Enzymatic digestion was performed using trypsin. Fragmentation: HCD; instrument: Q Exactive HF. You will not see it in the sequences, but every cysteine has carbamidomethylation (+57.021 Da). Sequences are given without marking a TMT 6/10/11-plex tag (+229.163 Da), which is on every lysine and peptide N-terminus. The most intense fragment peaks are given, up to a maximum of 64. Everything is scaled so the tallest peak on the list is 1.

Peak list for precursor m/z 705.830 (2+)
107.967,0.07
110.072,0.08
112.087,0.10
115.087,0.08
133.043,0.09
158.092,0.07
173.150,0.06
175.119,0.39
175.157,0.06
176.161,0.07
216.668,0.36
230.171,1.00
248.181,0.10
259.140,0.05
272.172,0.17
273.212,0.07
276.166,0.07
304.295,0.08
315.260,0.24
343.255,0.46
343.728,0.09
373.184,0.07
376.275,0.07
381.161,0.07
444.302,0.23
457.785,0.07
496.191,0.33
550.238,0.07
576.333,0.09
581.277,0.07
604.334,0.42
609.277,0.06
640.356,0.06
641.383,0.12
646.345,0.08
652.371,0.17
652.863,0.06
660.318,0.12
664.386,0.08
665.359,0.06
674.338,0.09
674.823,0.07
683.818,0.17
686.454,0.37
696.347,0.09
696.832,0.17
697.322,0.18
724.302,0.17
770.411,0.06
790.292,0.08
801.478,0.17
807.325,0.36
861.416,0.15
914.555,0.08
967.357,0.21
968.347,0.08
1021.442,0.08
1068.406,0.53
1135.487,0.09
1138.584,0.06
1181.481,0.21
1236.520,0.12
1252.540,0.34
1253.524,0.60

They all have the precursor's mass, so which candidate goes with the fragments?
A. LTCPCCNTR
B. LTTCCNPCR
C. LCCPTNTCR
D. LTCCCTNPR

(A)

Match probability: 99%
Assigned peaks: imm R-NH3 at 112.087, imm C(cam) at 133.043, y1-NH3 at 158.092, y1 at 175.119, tag ion at 230.171, y2-NH3 at 259.140, y2 at 276.166, a1 at 315.260, b1 at 343.255, y3-NH3 at 373.184, b2 at 444.302, y4 at 550.238, a3 at 576.333, b3 at 604.334, parent-H2O(2+) at 696.832, parent-NH3(2+) at 697.322, y6-NH3 at 790.292, y6 at 807.325, b5 at 861.416, y7 at 967.357, b6 at 1021.442, y8 at 1068.406, b7 at 1135.487, b8 at 1236.520